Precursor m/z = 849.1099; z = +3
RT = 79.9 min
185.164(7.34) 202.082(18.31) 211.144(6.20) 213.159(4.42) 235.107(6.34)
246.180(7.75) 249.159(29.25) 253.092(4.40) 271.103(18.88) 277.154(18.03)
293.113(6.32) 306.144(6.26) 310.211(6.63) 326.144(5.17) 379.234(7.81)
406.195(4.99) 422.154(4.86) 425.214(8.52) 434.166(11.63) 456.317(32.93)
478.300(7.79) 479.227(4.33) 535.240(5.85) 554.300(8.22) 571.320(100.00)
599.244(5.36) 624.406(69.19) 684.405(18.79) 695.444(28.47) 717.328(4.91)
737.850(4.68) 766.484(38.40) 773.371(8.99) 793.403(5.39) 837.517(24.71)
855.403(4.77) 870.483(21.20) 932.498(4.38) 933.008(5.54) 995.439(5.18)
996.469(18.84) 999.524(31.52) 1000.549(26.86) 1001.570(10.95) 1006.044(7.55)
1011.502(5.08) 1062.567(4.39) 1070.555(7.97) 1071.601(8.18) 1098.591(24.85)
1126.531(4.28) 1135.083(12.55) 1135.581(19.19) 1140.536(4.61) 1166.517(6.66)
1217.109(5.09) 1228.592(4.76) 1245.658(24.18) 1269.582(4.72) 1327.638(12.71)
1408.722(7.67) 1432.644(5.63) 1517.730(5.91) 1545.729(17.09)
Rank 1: IYEEFASRPSFFAYAAAPAPIVK (0.99)
Matched intensity: 53%
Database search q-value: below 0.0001
From protein: Cuticle protein 6 (103316959, A0A7M7HD28)
Protein positions: 202-224
Species: Nasonia vitripennis
Observed mass: 2544.308 Da
Peaks accounted for: 246.180 (y2), 456.317 (y4), 624.406 (y6), 695.444 (y7), 766.484 (y8), 837.517 (y9), 1071.601 (y11), 932.498 (y18 2+), 1006.044 (y19 2+), 1070.555 (y20 2+), 1135.083 (y21 2+), 277.154 (b2), 406.195 (b3), 535.240 (b4), 996.469 (b8), 1327.638 (b11), 737.850 (b12 2+), 1545.729 (b13), 773.371 (b13 2+), 249.159 (a2), 1517.730 (a13), 185.164 (IV-CO internal), 211.144 (PI internal), 213.159 (IV internal), 235.107 (SF internal), 293.113 (YE internal), 306.144 (FAS internal), 310.211 (PIV internal), 379.234 (PAPI internal), 422.154 (YEE internal), 478.300 (PAPIV internal), 479.227 (PSFF internal), 933.008 (y18 2+ M+1), 1135.581 (y21 2+ M+1)
Looks chimeric with: NSSYFVEWIPNNVK (2+), giving 202.082 (b2), 571.320 (y5), 599.244 (b5), 684.405 (y6), 870.483 (y7), 999.524 (y8), 1098.591 (y9), 1245.658 (y10), 1408.722 (y11)

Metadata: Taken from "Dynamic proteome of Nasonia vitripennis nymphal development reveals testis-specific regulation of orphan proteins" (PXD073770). Derived from Nasonia vitripennis. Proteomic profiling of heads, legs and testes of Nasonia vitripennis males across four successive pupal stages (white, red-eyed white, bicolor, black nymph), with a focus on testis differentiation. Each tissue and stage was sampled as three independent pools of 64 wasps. Proteins were proteolysed with trypsin. Spectra were acquired on Q Exactive HF.